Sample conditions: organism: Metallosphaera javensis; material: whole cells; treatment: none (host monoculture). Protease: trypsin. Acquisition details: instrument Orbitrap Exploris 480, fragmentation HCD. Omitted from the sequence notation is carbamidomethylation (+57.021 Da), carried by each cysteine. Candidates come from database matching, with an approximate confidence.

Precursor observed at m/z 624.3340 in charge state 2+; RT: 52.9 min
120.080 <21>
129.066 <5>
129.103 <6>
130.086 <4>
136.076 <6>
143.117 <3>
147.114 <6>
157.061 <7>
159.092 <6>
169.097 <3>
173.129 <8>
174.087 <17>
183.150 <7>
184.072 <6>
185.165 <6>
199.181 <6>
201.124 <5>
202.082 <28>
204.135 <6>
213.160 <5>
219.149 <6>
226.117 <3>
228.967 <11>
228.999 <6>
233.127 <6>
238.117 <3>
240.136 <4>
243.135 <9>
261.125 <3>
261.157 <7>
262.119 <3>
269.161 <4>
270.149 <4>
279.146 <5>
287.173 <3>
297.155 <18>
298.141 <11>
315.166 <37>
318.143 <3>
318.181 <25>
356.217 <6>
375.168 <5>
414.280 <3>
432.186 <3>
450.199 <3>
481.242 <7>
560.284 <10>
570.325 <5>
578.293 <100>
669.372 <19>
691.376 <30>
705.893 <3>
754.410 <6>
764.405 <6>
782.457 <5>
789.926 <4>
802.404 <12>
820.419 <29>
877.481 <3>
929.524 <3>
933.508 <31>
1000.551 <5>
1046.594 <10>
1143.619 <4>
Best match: NSLLQ[Deamidated]LPYGGGK
How sure: confident
Elemental formula: C56H90N14O18 | Mass error: -1.8 ppm | Cleavages seen: 10 of 11 | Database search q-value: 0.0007 | Measured neutral mass: 1246.653 Da | Order not shown by the fragments: N1-S2
Identified fragments: 129.103: y1-H2O, 130.086: y1-NH3, 136.076: imm. Y, 147.114: y1, 173.129: int SL-CO, 174.087: a2, 184.072: b2-H2O, 201.124: int SL, 202.082: b2, 204.135: y2, 233.127: int PY-CO, 243.135: int LQ[Deamidated], 261.125: int PY, 261.157: y3, 287.173: a3, 297.155: b3-H2O, 298.141: b3-NH3, 315.166: b3, 318.181: y4, 356.217: int LLQ[Deamidated], 375.168: int PYGG, 432.186: int PYGGG, 481.242: y5, 578.293: y6, 691.376: y7, 820.419: y8, 933.508: y9, 1046.594: y10